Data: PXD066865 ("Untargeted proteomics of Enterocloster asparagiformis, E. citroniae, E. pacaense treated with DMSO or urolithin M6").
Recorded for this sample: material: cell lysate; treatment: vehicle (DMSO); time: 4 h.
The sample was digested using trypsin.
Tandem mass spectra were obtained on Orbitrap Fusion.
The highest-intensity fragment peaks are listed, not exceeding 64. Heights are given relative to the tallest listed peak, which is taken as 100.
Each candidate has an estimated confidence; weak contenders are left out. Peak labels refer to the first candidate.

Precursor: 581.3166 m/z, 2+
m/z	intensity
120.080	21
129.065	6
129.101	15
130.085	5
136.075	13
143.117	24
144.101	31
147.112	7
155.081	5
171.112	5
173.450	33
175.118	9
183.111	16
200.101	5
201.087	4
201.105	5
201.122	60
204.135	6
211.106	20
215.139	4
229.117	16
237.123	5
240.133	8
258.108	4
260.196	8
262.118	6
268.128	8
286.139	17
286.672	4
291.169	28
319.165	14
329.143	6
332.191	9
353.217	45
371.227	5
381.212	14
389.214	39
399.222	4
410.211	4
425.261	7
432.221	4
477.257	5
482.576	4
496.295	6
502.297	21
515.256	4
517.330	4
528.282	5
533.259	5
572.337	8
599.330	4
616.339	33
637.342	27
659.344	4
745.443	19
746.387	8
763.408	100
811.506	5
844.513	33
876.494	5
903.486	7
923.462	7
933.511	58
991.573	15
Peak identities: y8 (763.408); a2 (201.122); y10 (933.511); y5 (389.214); y7 (616.339); internal-GI-CO (143.117); y6 (502.297); Imm-F (120.080); b2-H2O (211.106); b3 (286.139); b2 (229.117); y1-H2O (129.101); b4-H2O (381.212); y4 (332.191); y8-NH3 (746.387); b3-H2O (268.128); y1 (147.112); internal-GA (129.065); y2 (204.135); internal-FN (262.118); a4 (371.227); b5-H2O (528.282); y9 (876.494); y1-NH3 (130.085); internal-GI (171.112); internal-GIFN (432.221); b4 (399.222)
Candidate: EVGIFNIGGAGK
Chance of being right: 99%
PTMs: none
Elemental formula: C52H84N14O16
Precursor mass error: -0.3 ppm
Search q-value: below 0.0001
Protein's organism: Enterocloster citroniae